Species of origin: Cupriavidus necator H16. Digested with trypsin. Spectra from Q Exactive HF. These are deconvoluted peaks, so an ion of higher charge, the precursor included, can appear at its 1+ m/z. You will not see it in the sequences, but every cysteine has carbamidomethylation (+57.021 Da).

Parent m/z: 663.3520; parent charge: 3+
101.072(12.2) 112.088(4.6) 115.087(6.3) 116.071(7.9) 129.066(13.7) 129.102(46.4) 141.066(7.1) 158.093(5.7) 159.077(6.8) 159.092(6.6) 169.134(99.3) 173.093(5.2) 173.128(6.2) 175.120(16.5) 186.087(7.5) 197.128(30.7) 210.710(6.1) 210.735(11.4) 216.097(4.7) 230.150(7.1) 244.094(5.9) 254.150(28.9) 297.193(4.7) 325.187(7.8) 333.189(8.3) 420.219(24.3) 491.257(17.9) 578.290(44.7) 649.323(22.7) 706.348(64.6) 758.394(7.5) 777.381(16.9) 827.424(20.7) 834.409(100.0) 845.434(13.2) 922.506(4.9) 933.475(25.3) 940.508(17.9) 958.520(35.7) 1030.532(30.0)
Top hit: TKLDQTASLPVGAGASASGTR (99%)
Modified residues: none
Formula: C82H142N26O31
Theoretical neutral mass: 1987.0334 Da
Precursor mass error: +0.4 ppm
Bonds covered: 14 of 20
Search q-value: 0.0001
Source protein: Cation/multidrug efflux system outer membrane porin (acrC5, Q0K7R6)
Residues: 88-108
Neutral mass: 1987.034 Da
Order taken from the database: T1-K2, L3-A7, G19-T20
Explained peaks:
101.072(12.2)[Q immonium] 112.088(4.6)[R-NH3 immonium] 115.087(6.3)[?] 116.071(7.9)[?] 129.066(13.7)[GA internal] 129.102(46.4)[?] 141.066(7.1)[AS-H2O internal] 158.093(5.7)[y1-NH3+] 159.077(6.8)[AS internal] 159.092(6.6)[?] 169.134(99.3)[PV-CO internal] 173.093(5.2)[TA internal] 173.128(6.2)[?] 175.120(16.5)[y1+] 186.087(7.5)[GAG internal] 197.128(30.7)[PV internal] 210.710(6.1)[?] 210.735(11.4)[?] 216.097(4.7)[GAS internal] 230.150(7.1)[b2+] 244.094(5.9)[DQ internal] 254.150(28.9)[PVG internal] 297.193(4.7)[?] 325.187(7.8)[PVGA internal] 333.189(8.3)[y3+] 420.219(24.3)[y4+] 491.257(17.9)[y5+] 578.290(44.7)[y6+] 649.323(22.7)[y7+] 706.348(64.6)[y8+] 758.394(7.5)[b7+] 777.381(16.9)[y9+] 827.424(20.7)[b8-H2O+] 834.409(100.0)[y10+] 845.434(13.2)[b8+] 922.506(4.9)[?] 933.475(25.3)[y11+] 940.508(17.9)[b9-H2O+] 958.520(35.7)[b9+] 1030.532(30.0)[y12+]